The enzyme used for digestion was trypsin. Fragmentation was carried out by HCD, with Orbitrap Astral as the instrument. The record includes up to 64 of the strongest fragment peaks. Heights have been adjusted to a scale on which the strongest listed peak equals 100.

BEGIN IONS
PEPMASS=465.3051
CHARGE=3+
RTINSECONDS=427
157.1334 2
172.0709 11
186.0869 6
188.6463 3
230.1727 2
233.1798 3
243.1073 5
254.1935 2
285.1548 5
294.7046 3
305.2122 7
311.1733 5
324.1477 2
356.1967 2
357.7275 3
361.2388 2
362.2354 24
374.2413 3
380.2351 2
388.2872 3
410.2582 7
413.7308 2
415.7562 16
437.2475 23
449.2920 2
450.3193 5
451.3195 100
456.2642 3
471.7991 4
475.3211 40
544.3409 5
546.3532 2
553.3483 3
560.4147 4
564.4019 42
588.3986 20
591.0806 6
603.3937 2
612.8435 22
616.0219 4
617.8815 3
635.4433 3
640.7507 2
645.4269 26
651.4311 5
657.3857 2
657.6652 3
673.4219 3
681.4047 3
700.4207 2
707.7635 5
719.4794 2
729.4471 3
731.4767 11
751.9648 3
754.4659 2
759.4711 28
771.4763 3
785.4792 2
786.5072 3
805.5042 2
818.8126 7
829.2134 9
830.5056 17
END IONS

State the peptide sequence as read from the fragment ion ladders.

The precursor is at m/z 465.3051, its charge is 3+, and its neutral mass is 1392.893 Da.

Start at 19.018 (water plus a proton) and follow the y series from the C-terminus:
y1 451.3195: +432.3017 = K(+304.21)
y2 564.4019: +113.0824 = L/I
y3 635.4433: +71.0414 = A
Last y ion to whole peptide (MH+): 758.46 = a stretch of undetermined residues

b series, N-terminal residue first, counted from a proton (1.007):
b1 362.2354: +361.2281 = G with the terminal +304.21
b2 475.3211: +113.0857 = L/I
b3 588.3986: +113.0775 = L/I
b4 645.4269: +57.0283 = G
b5 759.4711: +114.0442 = N
b6 830.5056: +71.0345 = A
Spacing between the final b ion and MH+ minus water: 545.38 = maybe K(+304.21) + L/I; order not shown

The match is the peptide [TMTpro]-GILGNAIK[TMTpro]. Its calculated mass is 1392.895 Da. Telling L from I takes more than these masses.

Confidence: near certain
Fragment matches:
ion	m/z
y1	451.32
y2	564.40
y3	635.44
b1	362.24
b2	475.32
b3	588.40
b4	645.43
b5	759.47
b6	830.51
y4-H2O	731.48
a3	560.41
GN internal	172.07
NA internal	186.09
GNA internal	243.11
LGN internal	285.15
whole tag	305.21